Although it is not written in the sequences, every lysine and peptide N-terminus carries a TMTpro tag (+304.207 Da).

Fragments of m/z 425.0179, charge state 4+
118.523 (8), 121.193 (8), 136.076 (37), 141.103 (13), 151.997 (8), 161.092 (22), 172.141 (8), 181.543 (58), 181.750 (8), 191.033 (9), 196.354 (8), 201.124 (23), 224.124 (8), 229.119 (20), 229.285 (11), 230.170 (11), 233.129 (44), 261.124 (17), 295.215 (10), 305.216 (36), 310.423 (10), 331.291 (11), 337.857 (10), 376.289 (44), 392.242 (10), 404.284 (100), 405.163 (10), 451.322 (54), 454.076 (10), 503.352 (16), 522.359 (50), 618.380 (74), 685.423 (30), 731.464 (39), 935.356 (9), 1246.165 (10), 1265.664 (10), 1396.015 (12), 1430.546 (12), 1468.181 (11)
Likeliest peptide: VVDLLAPYAK
Match probability: 99%
Formula: C68[13C]14H135N13[15N]4O20; Share of listed intensity explained: 65%; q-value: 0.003; Protein match: ATP synthase F(1) complex catalytic subunit beta, mitochondrial (Atp5f1b, P56480); Organism: Mus musculus; Residues whose order the peaks leave open: L5-P7
Labelled peaks: {"imm(Y)": 136.076, "int DL-CO": 201.124, "int DL": 229.119, "int PY-CO": 233.129, "int PY": 261.124, "tag ion": 305.216, "a1": 376.289, "b1": 404.284, "y1": 451.322, "b2": 503.352, "y2": 522.359, "b3": 618.380, "y3": 685.423, "b4": 731.464}

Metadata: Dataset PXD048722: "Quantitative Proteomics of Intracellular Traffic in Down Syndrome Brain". Biological source: Mus musculus. Conditions of this sample: strain: Ts65Dn x B6C3F1 offspring; material: cerebral cortex synaptic fraction; extract: Triton-insoluble synaptic fraction. Digest: trypsin. Spectra were acquired on Orbitrap Fusion.